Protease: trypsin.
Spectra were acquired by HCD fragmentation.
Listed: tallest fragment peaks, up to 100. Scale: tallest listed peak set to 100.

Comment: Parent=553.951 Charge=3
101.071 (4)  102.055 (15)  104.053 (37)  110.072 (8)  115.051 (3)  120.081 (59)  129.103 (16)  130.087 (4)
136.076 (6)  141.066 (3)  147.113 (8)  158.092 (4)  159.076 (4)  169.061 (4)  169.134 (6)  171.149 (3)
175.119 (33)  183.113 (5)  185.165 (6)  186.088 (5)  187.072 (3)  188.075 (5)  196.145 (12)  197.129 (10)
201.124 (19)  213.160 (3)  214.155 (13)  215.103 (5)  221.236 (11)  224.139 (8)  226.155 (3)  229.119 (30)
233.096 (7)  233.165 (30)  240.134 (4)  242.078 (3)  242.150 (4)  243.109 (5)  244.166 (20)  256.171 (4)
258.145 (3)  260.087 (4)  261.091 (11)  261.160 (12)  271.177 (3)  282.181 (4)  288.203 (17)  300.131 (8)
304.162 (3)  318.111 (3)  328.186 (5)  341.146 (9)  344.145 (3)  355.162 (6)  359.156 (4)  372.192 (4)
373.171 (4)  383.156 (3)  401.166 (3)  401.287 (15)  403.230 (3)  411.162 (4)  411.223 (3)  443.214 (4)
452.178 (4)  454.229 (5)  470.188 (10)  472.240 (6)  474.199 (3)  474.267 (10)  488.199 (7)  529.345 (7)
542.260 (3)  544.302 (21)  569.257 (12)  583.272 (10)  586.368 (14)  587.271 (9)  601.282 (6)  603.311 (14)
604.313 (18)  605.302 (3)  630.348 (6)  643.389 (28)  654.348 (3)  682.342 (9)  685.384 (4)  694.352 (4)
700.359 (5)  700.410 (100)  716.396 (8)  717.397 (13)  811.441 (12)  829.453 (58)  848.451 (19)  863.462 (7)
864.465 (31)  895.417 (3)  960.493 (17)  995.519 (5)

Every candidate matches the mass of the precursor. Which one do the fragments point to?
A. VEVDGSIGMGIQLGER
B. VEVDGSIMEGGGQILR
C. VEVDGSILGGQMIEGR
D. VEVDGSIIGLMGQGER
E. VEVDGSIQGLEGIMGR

Choose B, VEVDGSIMEGGGQILR.

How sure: confident
Annotated peaks: {"101.07": "imm. Q", "102.06": "imm. E", "104.05": "imm. M", "115.05": "GG internal", "158.09": "y1-NH3", "159.08": "EG-CO internal", "169.06": "EG-H2O internal", "175.12": "y1", "186.09": "GQ internal", "187.07": "EG internal", "201.12": "a2", "215.10": "VD internal", "229.12": "b2", "233.10": "ME-CO internal", "240.13": "GSI-H2O internal", "242.08": "DGS-H2O internal", "243.11": "GGQ internal", "258.15": "GSI internal", "260.09": "DGS internal", "261.09": "ME internal", "271.18": "y2-NH3", "288.20": "y2", "300.13": "GGGQ internal", "318.11": "MEG internal", "328.19": "b3", "344.15": "EVD internal", "359.16": "VDGS internal", "373.17": "DGSI internal", "401.17": "EVDG internal", "401.29": "y3", "443.21": "b4", "472.24": "y9-NH3++", "529.35": "y4", "569.26": "b6-H2O", "586.37": "y5", "587.27": "b6", "643.39": "y6", "682.34": "b7-H2O", "700.41": "y7", "811.44": "y8-H2O", "829.45": "y8", "960.49": "y9"}
Likely also present: QLFLEAVER, charge 2, m/z 552.81; its peaks: b2 242.15, y2 304.16, y3 403.23, y4 474.27, y5 603.31, y6 716.40, y7 863.46